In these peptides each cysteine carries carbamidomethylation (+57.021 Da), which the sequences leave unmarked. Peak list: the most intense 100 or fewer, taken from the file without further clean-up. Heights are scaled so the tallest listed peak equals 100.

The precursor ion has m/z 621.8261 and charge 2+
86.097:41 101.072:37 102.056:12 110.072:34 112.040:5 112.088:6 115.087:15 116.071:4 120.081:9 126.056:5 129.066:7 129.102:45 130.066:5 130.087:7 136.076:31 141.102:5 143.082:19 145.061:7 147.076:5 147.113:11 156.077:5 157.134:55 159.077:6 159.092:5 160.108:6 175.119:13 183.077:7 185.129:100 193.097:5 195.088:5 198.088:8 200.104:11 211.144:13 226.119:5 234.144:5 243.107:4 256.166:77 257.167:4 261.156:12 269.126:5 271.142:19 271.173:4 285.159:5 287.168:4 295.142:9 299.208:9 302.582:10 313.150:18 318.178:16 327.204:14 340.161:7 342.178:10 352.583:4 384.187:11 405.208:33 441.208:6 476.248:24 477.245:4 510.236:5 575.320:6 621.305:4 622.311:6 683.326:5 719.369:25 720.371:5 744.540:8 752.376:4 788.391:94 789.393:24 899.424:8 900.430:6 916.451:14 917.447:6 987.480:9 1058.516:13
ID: LAAAQLEDQQR (confidence 0.99)
Modifications: none; Calculated monoisotopic mass: 1241.6364 Da; Cleavages seen: 5 of 10; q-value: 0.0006; Organism: Toxoplasma gondii; Neutral mass: 1241.638 Da
Assigned peaks: imm(L/I) (86.097), imm(Q) (101.072), imm(E) (102.056), imm(R-NH3) (112.088), AA-CO internal (115.087), AA internal (143.082), a2 (157.134), y1 (175.119), b2 (185.129), AQ internal (200.104), b3 (256.166), b3 13C (257.167), AAQ internal (271.142), a4 (299.208), b4 (327.204), AAAQ internal (342.178), y6 (788.391), y6 13C (789.393), y7-NH3 (899.424), y7-NH3 13C (900.430), y7 (916.451), y7 13C (917.447), y8 (987.480), y9 (1058.516)

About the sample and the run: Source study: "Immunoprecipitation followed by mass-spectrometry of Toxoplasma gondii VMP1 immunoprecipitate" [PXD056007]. organism=Toxoplasma gondii RH. Experimental condition: strain: RH TIR1; material: tachyzoites grown in human foreskin fibroblasts; genotype: VMP1 auxin-inducible degron, HA-tagged; treatment: no auxin (IAA); time: 48 h post-infection; extract: anti-HA immunoprecipitate. Peptides were generated by digestion with trypsin. Measured on Q Exactive HF (HCD).